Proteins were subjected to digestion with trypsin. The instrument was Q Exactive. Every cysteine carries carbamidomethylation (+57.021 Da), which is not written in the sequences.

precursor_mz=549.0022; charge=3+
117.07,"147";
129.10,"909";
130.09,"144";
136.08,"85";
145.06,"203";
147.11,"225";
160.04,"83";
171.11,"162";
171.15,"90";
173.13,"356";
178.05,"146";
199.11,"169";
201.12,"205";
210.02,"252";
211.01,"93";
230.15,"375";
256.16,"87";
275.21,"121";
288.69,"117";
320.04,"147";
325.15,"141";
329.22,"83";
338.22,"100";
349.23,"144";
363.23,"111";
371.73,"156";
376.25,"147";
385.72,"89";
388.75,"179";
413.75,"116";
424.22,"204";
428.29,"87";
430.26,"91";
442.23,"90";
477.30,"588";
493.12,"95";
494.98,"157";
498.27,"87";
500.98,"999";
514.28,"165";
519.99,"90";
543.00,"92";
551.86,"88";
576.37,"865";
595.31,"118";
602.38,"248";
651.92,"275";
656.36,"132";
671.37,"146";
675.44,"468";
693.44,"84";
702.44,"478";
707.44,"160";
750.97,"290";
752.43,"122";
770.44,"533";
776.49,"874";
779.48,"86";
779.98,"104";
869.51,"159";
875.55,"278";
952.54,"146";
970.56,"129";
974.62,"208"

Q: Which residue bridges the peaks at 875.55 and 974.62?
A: Observed 99.07, residue mass 99.07, matched to valine (V).

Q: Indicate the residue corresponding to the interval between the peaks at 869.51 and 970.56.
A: Between the peaks lies a gap of 101.05, matching threonine (T), for which the residue mass is 101.05.

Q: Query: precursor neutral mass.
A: The neutral mass is 1643.985 Da, from (m/z − 1.00728) × 3.

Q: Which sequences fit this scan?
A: SGPTVTKVVTVVTTKK (confident)

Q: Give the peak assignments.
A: y14+++ 500.98; y1-H2O 129.10; y7 776.49; y5 576.37; y4 477.30; b8 770.44; y13++ 702.44; y6 675.44; y4-H2O++ 230.15; internal TV-CO 173.13; y14++ 750.97; y8 875.55; y12++ 651.92; y11++ 602.38; y1 147.11; y9 974.62; internal TV 201.12; b5-H2O 424.22; b2 145.06; y7++ 388.75; internal PT 199.11; internal PT-CO 171.11; b9 869.51; a2 117.07; y3 376.25; b10-H2O 952.54; b7 671.37; y1-NH3 130.09; b4-H2O 325.15; b10 970.56; b8-H2O 752.43; y2 275.21; y5++ 288.69; y15++ M+1 779.98; y6++ 338.22; precursor-H2O+++ 543.00; internal TVTK 430.26; b5 442.23; y15+++ 519.99; b8++ 385.72; y10++ 551.86; internal VTKV 428.29; y15++ 779.48; y13-H2O++ 693.44; y6-H2O++ 329.22